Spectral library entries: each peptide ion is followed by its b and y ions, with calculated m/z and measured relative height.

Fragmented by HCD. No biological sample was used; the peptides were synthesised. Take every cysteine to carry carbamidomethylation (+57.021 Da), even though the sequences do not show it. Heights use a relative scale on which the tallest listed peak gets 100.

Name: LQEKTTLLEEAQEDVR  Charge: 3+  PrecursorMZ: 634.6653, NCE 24
175.12: 14 y1
242.15: 40 b2
274.19: 36 y2
359.18: 12 y6++
389.21: 31 y3
464.28: 27 b8++
518.26: 56 y4
528.80: 42 b9++
544.76: 13 y9++
593.32: 86 b10++
628.84: 16 b11++
646.32: 100 y5
717.35: 91 y6
814.47: 57 b7
814.90: 29 b14++
830.92: 37 y14++
846.40: 74 y7
927.55: 41 b8
975.44: 52 y8
1056.59: 15 b9

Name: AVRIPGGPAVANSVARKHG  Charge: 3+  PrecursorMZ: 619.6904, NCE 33
171.11: 15 b2
213.10: 43 y2
327.21: 19 b3
374.73: 49 b8++
410.25: 71 b9++
434.74: 17 y8++
459.78: 20 b10++
568.33: 41 y5
651.39: 80 b7
667.40: 23 y6
754.43: 51 y7
819.48: 100 b9
822.99: 55 b17++
868.47: 62 y8
918.55: 21 b10
939.51: 70 y9
989.59: 28 b11
1038.58: 16 y10

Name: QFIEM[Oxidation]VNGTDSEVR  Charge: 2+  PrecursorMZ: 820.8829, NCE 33
175.12: 100 y1
274.19: 30 y2
276.13: 45 b2
389.22: 18 b3
490.26: 47 y4
518.26: 14 b4
706.34: 12 y6
763.36: 61 y7
764.36: 12 b6
877.40: 78 y8
878.41: 24 b7
976.47: 52 y9
1123.50: 29 y10
1252.55: 29 y11
1365.63: 14 y12

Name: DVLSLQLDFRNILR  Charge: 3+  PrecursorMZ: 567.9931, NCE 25
175.12: 1 y1
215.10: 25 b2
288.20: 1 y2
328.19: 5 b3
336.22: 1 y5++
409.75: 5 y6++
415.22: 2 b4
467.27: 2 y7++
515.33: 1 y4
523.81: 3 y8++
528.30: 1 b5
587.84: 12 y9++
644.38: 19 y10++
656.36: 1 b6
687.90: 73 y11++
744.44: 100 y12++
769.45: 1 b7
818.50: 1 y6
933.53: 1 y7

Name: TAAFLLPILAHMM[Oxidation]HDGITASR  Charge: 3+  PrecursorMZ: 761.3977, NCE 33
173.09: 40 b2
175.12: 6 y1
244.13: 43 b3
262.15: 2 y2
333.19: 5 y3
391.20: 16 b4
434.24: 7 y4
504.28: 12 b5
604.34: 22 y6
617.37: 4 b6
636.28: 13 y11++
671.80: 11 y12++
719.37: 8 y7
728.35: 14 y13++
784.89: 3 y14++
833.41: 100 y15++
856.43: 9 y8
889.96: 26 y16++
946.50: 12 y17++
1003.46: 5 y9
1020.03: 9 y18++
1055.55: 6 y19++
1134.50: 7 y10
1271.56: 9 y11
1342.60: 4 y12

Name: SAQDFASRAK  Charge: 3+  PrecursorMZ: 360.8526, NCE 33
147.11: 15 y1
159.08: 27 b2
218.15: 7 y2
231.15: 2 y4++
266.66: 10 y5++
287.14: 2 b3
340.20: 12 y6++
374.25: 8 y3
397.71: 3 y7++
461.28: 80 y4
461.74: 2 y8++
532.32: 100 y5
679.39: 50 y6
794.42: 33 y7

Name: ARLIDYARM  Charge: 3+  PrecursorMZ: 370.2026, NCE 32
228.15: 100 b2
306.16: 19 y2
341.23: 68 b3
377.20: 91 y3
454.31: 20 b4
540.26: 70 y4
569.34: 45 b5
655.29: 40 y5

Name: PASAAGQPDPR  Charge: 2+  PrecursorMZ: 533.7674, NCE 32
169.10: 16 b2
175.12: 7 y1
256.13: 9 b3
272.17: 100 y2
327.17: 8 b4
485.24: 12 y10++
583.28: 10 b7
669.33: 7 y6
740.37: 11 y7
795.36: 18 b9
811.41: 10 y8
898.44: 16 y9
969.47: 9 y10

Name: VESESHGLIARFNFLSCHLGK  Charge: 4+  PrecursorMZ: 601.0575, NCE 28
147.11: 3 y1
204.13: 3 y2
229.12: 20 b2
317.22: 2 y3
351.17: 1 y6++
454.28: 1 y4
529.94: 2 b14+++
614.31: 1 y5
624.00: 4 y16+++
653.01: 8 y17+++
696.03: 4 y18+++
701.34: 5 y6
720.87: 2 b13++
725.04: 86 y19+++
725.37: 100 y12++
733.37: 1 b19+++
752.37: 2 b20+++
768.05: 47 y20+++
781.92: 3 y13++
794.40: 6 b14++
866.97: 8 y15++
935.50: 1 y16++
979.01: 2 y17++

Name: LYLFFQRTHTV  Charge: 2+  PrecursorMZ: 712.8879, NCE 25
110.07: 6 Imm-H
219.13: 15 y2
277.15: 100 b2
356.19: 12 y3
390.24: 43 b3
444.74: 5 y7++
457.24: 5 y4
518.27: 20 y8++
535.30: 1 b8++
537.31: 8 b4
574.81: 63 y9++
603.82: 44 b9++
613.34: 20 y5
654.35: 55 b10++
656.35: 28 y10++
684.38: 5 b5
741.40: 29 y6
812.43: 1 b6
888.47: 57 y7
968.54: 9 b7
1035.54: 64 y8
1069.58: 14 b8
1148.62: 45 y9
1206.64: 12 b9
1311.68: 2 y10

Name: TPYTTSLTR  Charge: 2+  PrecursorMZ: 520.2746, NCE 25
175.12: 5 y1
199.11: 26 b2
276.17: 3 y2
362.17: 14 b3
389.25: 3 y3
421.22: 16 y7++
463.22: 10 b4
469.75: 100 y8++
476.28: 13 y4
564.27: 2 b5
577.33: 34 y5
678.38: 48 y6
841.44: 49 y7
938.49: 5 y8

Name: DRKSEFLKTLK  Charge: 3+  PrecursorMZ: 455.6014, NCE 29
147.11: 100 y1
244.13: 10 b4++
245.17: 5 y4++
260.20: 20 y2
272.14: 11 b2
301.72: 13 y5++
308.66: 25 b5++
361.24: 41 y3
375.25: 47 y6++
382.19: 40 b6++
400.23: 17 b3
438.73: 23 b7++
439.77: 2 y7++
483.29: 8 y8++
487.26: 8 b4
489.34: 69 y4
502.78: 54 b8++
547.33: 6 y9++
553.30: 76 b9++
602.42: 47 y5
609.85: 84 b10++
616.30: 43 b5
749.49: 24 y6
763.37: 18 b6
876.46: 26 b7
1004.55: 7 b8